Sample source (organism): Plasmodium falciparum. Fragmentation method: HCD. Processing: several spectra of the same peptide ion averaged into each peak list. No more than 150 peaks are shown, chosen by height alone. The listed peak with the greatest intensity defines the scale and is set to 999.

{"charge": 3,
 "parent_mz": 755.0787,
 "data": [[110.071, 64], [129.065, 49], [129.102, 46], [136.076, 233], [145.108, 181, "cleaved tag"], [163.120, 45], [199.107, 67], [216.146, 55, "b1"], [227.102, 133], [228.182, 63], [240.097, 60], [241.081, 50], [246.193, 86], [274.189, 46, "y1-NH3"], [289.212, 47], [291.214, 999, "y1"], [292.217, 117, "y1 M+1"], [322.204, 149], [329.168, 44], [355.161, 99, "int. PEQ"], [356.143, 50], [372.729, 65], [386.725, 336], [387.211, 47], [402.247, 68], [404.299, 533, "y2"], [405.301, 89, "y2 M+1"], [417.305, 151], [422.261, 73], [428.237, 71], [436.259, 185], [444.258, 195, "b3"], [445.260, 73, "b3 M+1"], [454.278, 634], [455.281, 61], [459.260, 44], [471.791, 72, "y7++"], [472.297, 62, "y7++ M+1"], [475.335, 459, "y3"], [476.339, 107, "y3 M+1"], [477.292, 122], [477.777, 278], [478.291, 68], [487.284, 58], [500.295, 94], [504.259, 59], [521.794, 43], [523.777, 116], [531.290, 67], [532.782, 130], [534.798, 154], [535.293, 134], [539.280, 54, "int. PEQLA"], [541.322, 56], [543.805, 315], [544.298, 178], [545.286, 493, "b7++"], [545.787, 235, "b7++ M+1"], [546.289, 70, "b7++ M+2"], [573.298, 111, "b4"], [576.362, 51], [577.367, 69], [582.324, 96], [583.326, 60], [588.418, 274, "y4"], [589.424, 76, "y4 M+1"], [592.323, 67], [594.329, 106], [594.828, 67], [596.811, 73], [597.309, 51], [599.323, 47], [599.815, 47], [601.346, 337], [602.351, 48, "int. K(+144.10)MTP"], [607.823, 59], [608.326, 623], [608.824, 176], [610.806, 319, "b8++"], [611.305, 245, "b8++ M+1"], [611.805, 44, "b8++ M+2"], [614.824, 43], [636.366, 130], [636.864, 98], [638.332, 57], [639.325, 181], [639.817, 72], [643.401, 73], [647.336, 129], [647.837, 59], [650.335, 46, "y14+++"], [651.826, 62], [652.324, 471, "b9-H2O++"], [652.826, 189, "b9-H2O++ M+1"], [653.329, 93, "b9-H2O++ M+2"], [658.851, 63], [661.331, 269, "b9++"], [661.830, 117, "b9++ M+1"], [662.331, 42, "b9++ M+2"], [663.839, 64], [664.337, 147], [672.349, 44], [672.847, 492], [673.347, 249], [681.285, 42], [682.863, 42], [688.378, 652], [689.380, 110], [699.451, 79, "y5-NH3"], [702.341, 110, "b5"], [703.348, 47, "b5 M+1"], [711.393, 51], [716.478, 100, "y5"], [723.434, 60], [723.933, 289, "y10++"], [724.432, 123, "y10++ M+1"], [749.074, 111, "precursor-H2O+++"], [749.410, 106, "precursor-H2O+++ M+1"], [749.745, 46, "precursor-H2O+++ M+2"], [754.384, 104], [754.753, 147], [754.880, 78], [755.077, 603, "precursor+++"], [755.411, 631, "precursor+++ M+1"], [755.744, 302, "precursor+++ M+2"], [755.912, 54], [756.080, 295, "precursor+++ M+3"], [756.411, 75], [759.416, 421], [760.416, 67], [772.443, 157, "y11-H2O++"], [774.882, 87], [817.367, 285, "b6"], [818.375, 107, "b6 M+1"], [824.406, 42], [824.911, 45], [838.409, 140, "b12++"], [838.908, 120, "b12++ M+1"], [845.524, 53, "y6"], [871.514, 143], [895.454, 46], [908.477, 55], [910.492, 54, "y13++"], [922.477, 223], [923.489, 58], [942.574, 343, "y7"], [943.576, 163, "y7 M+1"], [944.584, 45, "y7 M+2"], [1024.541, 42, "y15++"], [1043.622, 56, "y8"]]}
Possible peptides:
#1 (+144.10)-AVEEEDK(+144.10)MTPEQLAIK(+144.10) (confidence 0.99)
PTMs: an iTRAQ 4-plex tag on the N-terminus, an iTRAQ 4-plex tag on K7 and an iTRAQ 4-plex tag on K16
Formula: C90[13C]9H167N22[15N]3O32S
Monoisotopic mass: 2262.2143 Da
Backbone bonds with an ion: 15 of 15